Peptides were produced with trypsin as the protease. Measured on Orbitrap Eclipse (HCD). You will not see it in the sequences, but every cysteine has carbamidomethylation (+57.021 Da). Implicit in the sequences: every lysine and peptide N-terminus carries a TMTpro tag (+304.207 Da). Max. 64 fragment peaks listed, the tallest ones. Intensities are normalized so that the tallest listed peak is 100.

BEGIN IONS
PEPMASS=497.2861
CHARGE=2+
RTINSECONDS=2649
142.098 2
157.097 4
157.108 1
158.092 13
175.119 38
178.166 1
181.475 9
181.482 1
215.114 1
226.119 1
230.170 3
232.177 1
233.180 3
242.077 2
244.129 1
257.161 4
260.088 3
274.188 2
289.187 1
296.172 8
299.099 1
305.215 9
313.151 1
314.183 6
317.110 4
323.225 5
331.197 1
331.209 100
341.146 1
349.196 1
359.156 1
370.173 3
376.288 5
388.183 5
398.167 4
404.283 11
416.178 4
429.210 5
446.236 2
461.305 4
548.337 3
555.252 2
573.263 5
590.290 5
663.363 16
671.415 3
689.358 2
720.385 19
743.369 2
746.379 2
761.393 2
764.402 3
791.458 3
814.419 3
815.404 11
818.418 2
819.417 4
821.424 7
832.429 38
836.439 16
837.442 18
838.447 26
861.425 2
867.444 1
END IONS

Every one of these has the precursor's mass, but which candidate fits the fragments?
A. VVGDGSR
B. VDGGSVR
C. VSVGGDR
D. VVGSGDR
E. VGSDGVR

Best fit: E

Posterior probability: 99%
Peaks accounted for: 331.209 -> y3 | 175.119 -> y1 | 720.385 -> b5 | 663.363 -> b4 | 158.092 -> y1-NH3 | 404.283 -> b1 | 305.215 -> whole tag | 314.183 -> y3-NH3 | 590.290 -> y6 | 376.288 -> a1 | 573.263 -> y6-NH3 | 429.210 -> y4-NH3 | 257.161 -> y2-NH3 | 317.110 -> GSDG internal | 157.097 -> GV internal | 461.305 -> b2 | 548.337 -> b3 | 260.088 -> GSD internal | 446.236 -> y4 | 242.077 -> GSD-H2O internal | 274.188 -> y2 | 359.156 -> SDGV internal | 157.108 -> y1-H2O